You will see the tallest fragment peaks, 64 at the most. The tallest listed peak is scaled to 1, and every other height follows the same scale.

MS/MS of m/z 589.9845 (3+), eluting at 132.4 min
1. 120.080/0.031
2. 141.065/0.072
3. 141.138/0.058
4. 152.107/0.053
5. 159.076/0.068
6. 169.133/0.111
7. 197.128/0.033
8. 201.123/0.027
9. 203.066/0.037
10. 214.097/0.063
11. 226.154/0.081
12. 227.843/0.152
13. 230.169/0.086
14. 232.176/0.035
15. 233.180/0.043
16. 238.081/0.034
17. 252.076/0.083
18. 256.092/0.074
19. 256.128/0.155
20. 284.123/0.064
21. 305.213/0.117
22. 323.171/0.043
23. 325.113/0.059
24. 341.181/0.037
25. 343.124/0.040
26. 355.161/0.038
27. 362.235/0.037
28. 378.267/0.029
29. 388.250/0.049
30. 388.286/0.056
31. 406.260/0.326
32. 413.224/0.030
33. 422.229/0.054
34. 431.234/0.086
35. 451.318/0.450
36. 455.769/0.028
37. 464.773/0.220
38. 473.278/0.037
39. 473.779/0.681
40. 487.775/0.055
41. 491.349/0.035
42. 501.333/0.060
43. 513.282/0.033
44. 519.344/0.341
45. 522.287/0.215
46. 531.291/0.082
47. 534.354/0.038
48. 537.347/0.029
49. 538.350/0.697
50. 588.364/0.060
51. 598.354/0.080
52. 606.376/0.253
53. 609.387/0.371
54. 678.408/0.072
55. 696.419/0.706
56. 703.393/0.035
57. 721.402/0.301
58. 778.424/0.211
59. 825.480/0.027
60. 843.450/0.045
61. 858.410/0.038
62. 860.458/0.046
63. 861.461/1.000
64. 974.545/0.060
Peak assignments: 451.318 [y1 +K[+304.2071]], 538.350 [y2 +S], 609.387 [y3 +A], 696.419 [y4 +S], 406.260 [b1 +[+304.2071]-T], 519.344 [b2 +I], 606.376 [b3 +S], 721.402 [b4 +D], 778.424 [b5 +G], 678.408 [y4-H2O], 501.333 [b2-H2O], 588.364 [b3-H2O], 703.393 [b4-H2O], 861.461 [b6-H3PO4], 974.545 [b7-H3PO4], 378.267 [a1], 491.349 [a2], 141.065 [internal-SA-H2O], 159.076 [internal-SA], 201.123 [internal-IS], 203.066 [internal-SD], 305.213 [intact tag]
Best hit: [+304.2071]-TISDGT[+79.9663]ISASK[+304.2071] [0.99]
PTMs: a TMTpro tag on the N-terminus, phosphorylation on T6 and a TMTpro tag on K11; Calculated monoisotopic mass: 1766.9312 Da; Intensity explained: 61%; Taxon: Homo sapiens; Measured neutral mass: 1766.932 Da; Order not fixed by the main ion series: T6-I7

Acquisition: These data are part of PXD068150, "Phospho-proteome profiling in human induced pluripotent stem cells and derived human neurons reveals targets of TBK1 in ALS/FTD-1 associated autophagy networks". The sample analysed here came from Homo sapiens. Experimental condition: method: TMTpro 18-plex, Orbitrap HCD MS2. For digestion, trypsin was used. Fragmentation used: HCD.